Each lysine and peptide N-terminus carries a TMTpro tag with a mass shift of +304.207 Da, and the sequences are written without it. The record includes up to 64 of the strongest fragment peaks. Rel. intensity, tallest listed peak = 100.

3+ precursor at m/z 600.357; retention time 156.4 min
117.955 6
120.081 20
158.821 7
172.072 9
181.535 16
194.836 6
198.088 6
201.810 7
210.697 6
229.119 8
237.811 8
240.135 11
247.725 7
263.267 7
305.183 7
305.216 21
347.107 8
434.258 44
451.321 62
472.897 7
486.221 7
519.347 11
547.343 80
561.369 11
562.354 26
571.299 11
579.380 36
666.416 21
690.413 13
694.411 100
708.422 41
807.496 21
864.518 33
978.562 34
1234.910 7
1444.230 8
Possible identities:
- ELFLGNIEQK, firm
Modifications: only the fixed ones; Calculated mass: 1798.0486 Da; Backbone bonds with an ion: 9 of 9; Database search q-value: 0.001; Protein: Complex I assembly factor ACAD9, mitochondrial (Acad9, Q8JZN5); Species: Mus musculus; Residues the ladder does not order: none
Peaks accounted for: 451.321 = y1, 579.380 = y2, 708.422 = y3, 434.258 = b1, 547.343 = b2, 694.411 = b3, 807.496 = b4, 864.518 = b5, 978.562 = b6, 561.369 = y2-H2O, 562.354 = y2-NH3, 690.413 = y3-H2O, 519.347 = a2, 666.416 = a3, 172.072 = int GN, 120.081 = immonium F, 305.216 = whole tag

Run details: Sample species: Mus musculus. Sample details: strain: Ts65Dn x B6C3F1 offspring; material: cerebral cortex synaptic fraction; extract: Triton-insoluble synaptic fraction. Cleavage enzyme: trypsin. Acquisition was done on Orbitrap Fusion.